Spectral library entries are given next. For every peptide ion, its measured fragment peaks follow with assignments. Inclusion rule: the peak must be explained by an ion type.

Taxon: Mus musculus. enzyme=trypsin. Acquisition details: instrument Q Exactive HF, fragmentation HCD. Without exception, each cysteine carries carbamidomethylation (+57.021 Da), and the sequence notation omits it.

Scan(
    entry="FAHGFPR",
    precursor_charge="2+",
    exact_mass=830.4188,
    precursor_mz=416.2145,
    data=[(120.081,607,"imm F"),(157.108,37,"y1-H2O"),(158.090,69,"y1-NH3"),(167.092,15,"int HG-CO"),(175.118,282,"y1"),(181.108,53,"int AH-CO"),(191.117,134,"a2"),(195.087,144,"int HG"),(209.103,137,"int AH"),(255.144,294,"y2-NH3"),(266.124,35,"int AHG"),(272.171,159,"y2"),(307.163,669,"y5^2"),(338.160,48,"b3-H2O"),(342.154,94,"int HGF"),(342.681,65,"y6^2"),(356.171,48,"b3"),(402.213,19,"y3-NH3"),(413.192,19,"b4"),(419.238,101,"y3"),(458.246,16,"y4-H2O"),(476.260,999,"y4"),(613.317,251,"y5"),(684.355,65,"y6")]
)
Confidence in the match: 0.99

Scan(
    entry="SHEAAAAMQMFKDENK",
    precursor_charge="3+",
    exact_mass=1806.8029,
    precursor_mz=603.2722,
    data=[(120.081,195,"imm F"),(129.102,999,"y1-H2O"),(130.086,92,"y1-NH3"),(143.081,102,"int AA"),(147.112,199,"y1"),(173.092,85,"int EA-CO"),(197.103,209,"a2"),(201.087,104,"int EA"),(203.082,22,"int AM"),(207.088,36,"b2-H2O"),(214.118,136,"int AAA"),(225.097,990,"b2"),(244.129,98,"y2-NH3"),(245.077,25,"int DE"),(254.113,25,"int EAA-H2O"),(260.107,139,"int MQ"),(261.155,204,"y2"),(267.108,70,"int HE"),(272.122,139,"int EAA"),(276.170,78,"int FK"),(285.155,29,"int AAAA"),(331.143,26,"int AMQ"),(336.127,66,"b3-H2O"),(343.160,34,"int EAAA"),(354.140,357,"b3"),(372.185,90,"y3-H2O"),(373.177,27,"y3-NH3"),(390.196,73,"y3"),(425.176,175,"b4"),(468.217,25,"a5"),(488.202,80,"y4-NH3"),(496.212,212,"b5"),(505.225,190,"y4"),(511.733,23,"y8-NH3^2"),(522.234,38,"int MFKD"),(549.244,66,"b6-H2O"),(567.251,342,"b6"),(610.293,36,"a7"),(616.290,69,"y5-NH3"),(620.279,91,"b7-H2O"),(633.328,141,"y5"),(638.289,500,"b7"),(763.350,38,"y6-NH3"),(769.328,90,"b8"),(780.384,223,"y6"),(852.372,23,"y15-NH3^2"),(893.402,32,"y7-H2O"),(894.394,40,"y7-NH3"),(897.379,28,"b9"),(911.424,168,"y7"),(1021.467,22,"y8-H2O"),(1022.465,122,"y8-NH3"),(1039.492,29,"y8"),(1170.515,36,"y9"),(1241.574,25,"y10")]
)
Confidence in the match: 0.99